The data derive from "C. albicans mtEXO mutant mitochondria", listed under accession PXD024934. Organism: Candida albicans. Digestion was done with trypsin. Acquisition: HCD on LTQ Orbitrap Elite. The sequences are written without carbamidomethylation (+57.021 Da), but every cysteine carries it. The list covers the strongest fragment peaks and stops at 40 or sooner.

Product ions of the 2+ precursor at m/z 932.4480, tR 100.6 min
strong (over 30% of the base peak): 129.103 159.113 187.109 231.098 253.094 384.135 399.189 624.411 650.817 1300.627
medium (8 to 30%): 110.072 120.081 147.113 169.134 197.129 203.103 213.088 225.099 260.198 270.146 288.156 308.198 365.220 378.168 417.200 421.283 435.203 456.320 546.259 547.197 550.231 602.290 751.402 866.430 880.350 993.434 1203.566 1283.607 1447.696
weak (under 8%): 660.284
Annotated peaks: 120.081 = Imm-F, 129.103 = y1-H2O, 147.113 = y1, 159.113 = a2, 187.109 = b2, 203.103 = internal-TE-CO, 213.088 = internal-TE-H2O, 231.098 = internal-TE, 270.146 = b3-H2O, 288.156 = b3, 308.198 = internal-PPL, 378.168 = internal-TEF, 399.189 = b4-H2O, 417.200 = b4, 421.283 = internal-PPLL, 435.203 = y3, 546.259 = b5-H2O, 550.231 = y4, 602.290 = y10++, 650.817 = y11++, 880.350 = y7, 993.434 = y8, 1203.566 = y10, 1283.607 = y11-NH3, 1300.627 = y11, 1447.696 = y12
Sequences that fit:
* SVTEFPPLLSQDDCQK, probability 99%
Chemical formula: C80H126N20O29S
Calculated monoisotopic mass: 1862.8720 Da
Explained intensity: 71%
From protein: Uncharacterized protein (CAALFM_C105180CA, A0A1D8PDI3)
Residues: 2-17
Precursor neutral mass: 1862.881 Da
Another precursor seems to contribute: DHMYLQLSHIPAPVLK, charge 2, m/z 931.51; its peaks: 253.094 = b2, 260.198 = y2, 384.135 = b3, 456.320 = y4, 547.197 = b4, 624.411 = y6, 660.284 = b5